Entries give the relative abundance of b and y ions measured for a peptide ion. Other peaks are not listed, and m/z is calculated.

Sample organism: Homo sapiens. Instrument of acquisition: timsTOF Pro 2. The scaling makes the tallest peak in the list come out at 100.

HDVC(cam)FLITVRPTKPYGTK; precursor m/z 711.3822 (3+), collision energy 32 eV
352.162  41% [b3]
565.298  64% [y5]
621.327  90% [b10(2+)]
772.345  38% [b6]
810.977  33% [y14(2+)]
891.493  43% [y8]
940.527  24% [y16(2+)]
998.040  100% [y17(2+)]
1247.711  41% [y11]

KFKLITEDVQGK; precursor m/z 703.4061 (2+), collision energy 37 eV
276.171  100% [b2]
404.266  44% [b3]
431.261  81% [y4]
517.350  75% [b4]
546.288  100% [y5]
630.434  88% [b5]
675.331  53% [y6]
731.481  37% [b6]
776.378  84% [y7]
860.524  54% [b7]
889.463  64% [y8]
975.551  41% [b8]
1002.547  69% [y9]
1074.619  49% [b9]
1202.678  55% [b10]
1259.699  44% [b11]
1277.710  32% [y11]

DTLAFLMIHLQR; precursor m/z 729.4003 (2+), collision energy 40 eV
401.203  45% [b4]
416.262  100% [y3]
548.271  55% [b5]
553.320  61% [y4]
661.356  84% [b6]
666.405  86% [y5]
792.396  15% [b7]
797.445  85% [y6]
910.529  86% [y7]
1057.598  27% [y8]
1128.635  53% [y9]
1283.682  14% [b11]

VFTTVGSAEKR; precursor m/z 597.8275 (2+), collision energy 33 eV
247.144  15% [b2]
303.214  23% [y2]
432.257  18% [y3]
503.294  23% [y4]
590.326  24% [y5]
647.347  100% [y6]
692.361  25% [b7]
746.416  30% [y7]
847.463  15% [y8]
948.511  53% [y9]

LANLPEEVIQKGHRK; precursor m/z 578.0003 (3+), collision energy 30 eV
299.171  63% [b3]
412.255  65% [b4]
625.389  39% [y5]
660.873  100% [y11(2+)]
774.436  85% [y13(2+)]
809.955  71% [y14(2+)]
866.532  57% [y7]
1320.738  42% [y11]

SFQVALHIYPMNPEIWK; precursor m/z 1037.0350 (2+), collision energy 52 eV
333.192  56% [y2]
363.166  45% [b3]
446.276  69% [y3]
462.235  80% [b4]
533.272  35% [b5]
646.356  100% [b6]
672.372  97% [y5]
783.415  18% [b7]
896.499  9% [b8]
917.455  43% [y7]
1014.508  58% [y8]
1059.562  56% [b9]
1177.571  73% [y9]
1287.655  73% [b11]
1290.655  58% [y10]
1401.698  8% [b12]
1427.714  20% [y11]
1611.835  77% [y13]